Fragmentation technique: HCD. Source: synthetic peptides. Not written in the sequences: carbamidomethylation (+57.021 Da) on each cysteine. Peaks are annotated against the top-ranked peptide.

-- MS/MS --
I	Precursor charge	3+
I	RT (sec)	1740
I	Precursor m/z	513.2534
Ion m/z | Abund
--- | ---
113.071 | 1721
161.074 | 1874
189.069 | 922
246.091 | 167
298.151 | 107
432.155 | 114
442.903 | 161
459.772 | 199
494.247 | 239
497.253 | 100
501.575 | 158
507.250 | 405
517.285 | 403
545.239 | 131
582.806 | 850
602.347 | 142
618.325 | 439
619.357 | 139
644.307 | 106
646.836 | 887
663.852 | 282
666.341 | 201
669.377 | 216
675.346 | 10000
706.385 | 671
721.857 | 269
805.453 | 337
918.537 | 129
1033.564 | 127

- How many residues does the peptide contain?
  Number of residues: 15.

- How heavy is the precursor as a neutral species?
  Using (m/z − 1.00728) × 3, the mass is 1536.738 Da.

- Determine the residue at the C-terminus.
  R = arginine.

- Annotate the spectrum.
  y13++ at 675.346, a2+ at 161.074, b2+ at 189.069, y12++ at 646.836, y10++ at 582.806, y6+ at 706.385, y11++ at 618.325, prec-H2O+++ at 507.250, y9++ at 517.285, y7+ at 805.453, y14+++ at 494.247, y13-H2O++ at 666.341, y8++ at 459.772, b3+ at 246.091, y5+ at 619.357, y8+ at 918.537, y9+ at 1033.564

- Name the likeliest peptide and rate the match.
  GMGGAMDLVSSQKTR (very high, 99%)